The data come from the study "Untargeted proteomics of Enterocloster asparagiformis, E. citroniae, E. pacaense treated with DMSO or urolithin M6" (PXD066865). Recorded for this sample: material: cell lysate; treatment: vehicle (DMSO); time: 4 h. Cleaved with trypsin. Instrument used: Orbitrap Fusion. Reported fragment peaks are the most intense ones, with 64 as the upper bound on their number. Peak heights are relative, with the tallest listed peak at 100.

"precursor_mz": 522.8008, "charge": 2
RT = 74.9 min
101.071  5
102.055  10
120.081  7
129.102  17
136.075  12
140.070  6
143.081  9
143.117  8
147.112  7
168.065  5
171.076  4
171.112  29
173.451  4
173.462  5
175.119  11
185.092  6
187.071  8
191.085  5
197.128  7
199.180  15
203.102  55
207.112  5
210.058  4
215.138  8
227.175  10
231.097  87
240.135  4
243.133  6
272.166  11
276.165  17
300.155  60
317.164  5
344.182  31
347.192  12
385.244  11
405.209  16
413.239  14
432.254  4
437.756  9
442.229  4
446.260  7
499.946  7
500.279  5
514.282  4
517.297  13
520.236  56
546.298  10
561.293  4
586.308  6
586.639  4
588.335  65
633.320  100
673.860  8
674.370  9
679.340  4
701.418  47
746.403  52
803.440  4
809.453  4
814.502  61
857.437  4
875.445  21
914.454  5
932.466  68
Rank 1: TELIAAVAEK
Confidence: high
Could also be: none
Chemical formula: C46H81N11O16
Calculated mass: 1043.5863 Da
Intensity explained: 37%
Bond coverage: 7 of 9
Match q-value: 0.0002
Measured neutral mass: 1043.587 Da
Order not fixed by the main ion series: T1-E2, A8-E9
Peak labels: 102.055 immonium E, 129.102 y1-H2O, 147.112 y1, 203.102 a2, 231.097 b2, 344.182 b3, 347.192 y3, 446.260 y4, 514.282 p-NH3++, 517.297 y5, 588.335 y6, 701.418 y7, 814.502 y8
Likely co-fragmented peptide: LGEILDETR [z=2] - 171.112 b2, 175.119 y1, 276.165 y2, 300.155 b3, 405.209 y3, 413.239 b4, 520.236 y4, 633.320 y5, 746.403 y6, 875.445 y7, 932.466 y8